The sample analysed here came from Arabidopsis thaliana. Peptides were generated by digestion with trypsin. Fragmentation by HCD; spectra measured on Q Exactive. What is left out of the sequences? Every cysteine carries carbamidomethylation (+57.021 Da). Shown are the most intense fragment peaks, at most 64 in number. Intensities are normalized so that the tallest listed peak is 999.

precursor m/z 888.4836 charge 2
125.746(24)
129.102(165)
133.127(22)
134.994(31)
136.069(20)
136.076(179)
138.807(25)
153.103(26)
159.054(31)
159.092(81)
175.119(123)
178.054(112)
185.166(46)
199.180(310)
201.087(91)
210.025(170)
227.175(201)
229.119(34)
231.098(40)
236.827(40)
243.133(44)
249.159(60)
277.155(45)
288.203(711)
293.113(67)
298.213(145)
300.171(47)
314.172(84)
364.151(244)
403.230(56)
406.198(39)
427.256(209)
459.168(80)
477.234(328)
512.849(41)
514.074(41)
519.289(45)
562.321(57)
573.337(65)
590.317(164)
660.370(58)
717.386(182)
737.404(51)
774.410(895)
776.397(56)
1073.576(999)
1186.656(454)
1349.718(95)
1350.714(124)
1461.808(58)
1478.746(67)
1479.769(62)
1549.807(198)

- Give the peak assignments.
  175.119 [y1] | 288.203 [y2] | 403.230 [y3] | 573.337 [y5] | 660.370 [y6] | 717.386 [y7] | 774.410 [y8] | 1073.576 [y10] | 1186.656 [y11] | 1349.718 [y12] | 1478.746 [y13] | 1549.807 [y14] | 227.175 [b2] | 298.213 [b3] | 427.256 [b4] | 590.317 [b5] | 199.180 [a2] | 562.321 [a5] | 201.087 [int AE] | 229.119 [int ID] | 249.159 [int YI-CO] | 277.155 [int YI] | 293.113 [int EY] | 300.171 [int IW] | 314.172 [int IAE] | 364.151 [int AEY] | 406.198 [int EYI] | 477.234 [int IAEY] | 136.076 [imm. Y] | 159.092 [imm. W] | 1350.714 [y12 iso1]

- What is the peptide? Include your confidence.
  IIAEYIWIGGSGIDLR - 0.99

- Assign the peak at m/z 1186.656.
  m/z 1186.656 is labelled y11, which refers to the last 11 residues (IWIGGSGIDLR), charge 1+.

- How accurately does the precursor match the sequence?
  Calc. m/z 888.4882, error -5.1 ppm.

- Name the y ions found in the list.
  y1, y2, y3, y5, y6, y7, y8, y10, y11, y12, y13 and y14.

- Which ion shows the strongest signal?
  The m/z 1073.576 peak is y10, meaning the last 10 residues (WIGGSGIDLR), charge 1+.